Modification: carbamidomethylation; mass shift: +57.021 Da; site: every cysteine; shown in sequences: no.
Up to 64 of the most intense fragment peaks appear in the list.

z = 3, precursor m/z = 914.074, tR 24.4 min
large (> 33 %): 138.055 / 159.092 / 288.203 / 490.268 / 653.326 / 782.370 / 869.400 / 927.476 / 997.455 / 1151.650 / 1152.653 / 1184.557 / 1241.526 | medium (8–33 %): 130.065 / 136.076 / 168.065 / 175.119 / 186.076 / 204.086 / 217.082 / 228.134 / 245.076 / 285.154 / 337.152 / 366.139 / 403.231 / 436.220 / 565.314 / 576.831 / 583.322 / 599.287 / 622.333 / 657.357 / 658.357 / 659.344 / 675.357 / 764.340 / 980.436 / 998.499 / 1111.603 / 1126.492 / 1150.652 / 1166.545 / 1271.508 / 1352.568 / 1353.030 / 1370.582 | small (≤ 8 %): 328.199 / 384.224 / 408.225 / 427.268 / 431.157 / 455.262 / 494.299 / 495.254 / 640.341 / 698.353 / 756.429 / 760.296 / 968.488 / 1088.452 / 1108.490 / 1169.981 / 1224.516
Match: VGGLGAQGPSGSSEWEDEQSEYSDIR (prob. 99%)
Mods: none
Elemental formula: C114H170N32O47
Calculated mass: 2739.1896 Da
Explained intensity: 55%
Backbone bonds with an ion: 17 of 25
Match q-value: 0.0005
From protein: Stanniocalcin-2 (STC2, O76061)
Organism: Homo sapiens
Measured neutral mass: 2739.200 Da
What each peak is:
ion	m/z
y7	869.400
y2	288.203
imm. W	159.092
y10	1241.526
y5	653.326
y8	997.455
y6	782.370
y4	490.268
b14	1184.557
y11	1370.582
y1	175.119
b7	583.322
y11-H2O	1352.568
y3	403.231
y9	1126.492
b14-H2O	1166.545
int ED	245.076
int GGL	228.134
b7-H2O	565.314
b8-H2O	622.333
imm. Y	136.076
int SE	217.082
int GGLG	285.154
y8-NH3	980.436
b6	455.262
b12	968.488
b8	640.341
b5	384.224
y9-H2O	1108.490
y10-NH3	1224.516
y21-H2O 2+	1169.981
a6	427.268
int WED	431.157

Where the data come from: The material is from Homo sapiens. Sample conditions: strain: HEK293T; material: recombinant protein purified from conditioned medium; genotype: wild type; protein: FBN1 C-terminal fragment. The digesting enzyme was trypsin. Spectra were acquired by HCD fragmentation; the instrument was Q Exactive.